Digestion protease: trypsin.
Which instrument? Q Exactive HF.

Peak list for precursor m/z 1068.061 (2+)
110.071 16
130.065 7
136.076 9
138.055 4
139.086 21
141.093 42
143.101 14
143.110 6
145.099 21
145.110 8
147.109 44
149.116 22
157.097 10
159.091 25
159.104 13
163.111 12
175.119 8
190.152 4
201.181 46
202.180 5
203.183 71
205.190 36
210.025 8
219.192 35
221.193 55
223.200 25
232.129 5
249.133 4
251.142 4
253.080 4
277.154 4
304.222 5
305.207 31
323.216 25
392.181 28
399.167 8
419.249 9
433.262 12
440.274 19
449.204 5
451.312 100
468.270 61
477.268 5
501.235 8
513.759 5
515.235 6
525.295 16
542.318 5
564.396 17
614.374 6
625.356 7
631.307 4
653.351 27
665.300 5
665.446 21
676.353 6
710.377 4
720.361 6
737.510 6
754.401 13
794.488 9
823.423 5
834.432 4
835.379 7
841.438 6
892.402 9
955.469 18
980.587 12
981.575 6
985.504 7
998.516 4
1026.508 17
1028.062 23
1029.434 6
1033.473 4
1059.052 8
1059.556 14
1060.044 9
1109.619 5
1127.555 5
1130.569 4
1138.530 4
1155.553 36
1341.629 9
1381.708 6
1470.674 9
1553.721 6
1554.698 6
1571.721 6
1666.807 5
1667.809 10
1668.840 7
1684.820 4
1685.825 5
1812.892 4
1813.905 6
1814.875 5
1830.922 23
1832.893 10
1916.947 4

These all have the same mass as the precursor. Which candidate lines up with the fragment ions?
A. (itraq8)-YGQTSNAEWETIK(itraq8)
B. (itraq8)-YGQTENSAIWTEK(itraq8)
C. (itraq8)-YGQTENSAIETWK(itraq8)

Best fit: A

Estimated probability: 0.99
Fragment ions: 136.076 (imm(Y)) | 159.091 (imm(W)) | 440.274 (a1) | 451.312 (y1) | 468.270 (b1) | 525.295 (b2) | 564.396 (y2) | 625.356 (a3) | 653.351 (b3) | 665.446 (y3) | 754.401 (b4) | 794.488 (y4) | 823.423 (b5-H2O) | 834.432 (y12^2) | 841.438 (b5) | 955.469 (b6) | 980.587 (y5) | 998.516 (a7) | 1026.508 (b7) | 1059.052 (precursor-H2O^2) | 1059.556 (precursor-NH3^2) | 1109.619 (y6) | 1127.555 (a8) | 1138.530 (b8-NH3) | 1155.553 (b8) | 1341.629 (b9) | 1381.708 (y9) | 1470.674 (b10) | 1553.721 (b11-H2O) | 1554.698 (b11-NH3) | 1571.721 (b11) | 1666.807 (b12-H2O) | 1667.809 (b12-NH3) | 1684.820 (b12) | 1685.825 (b12+i)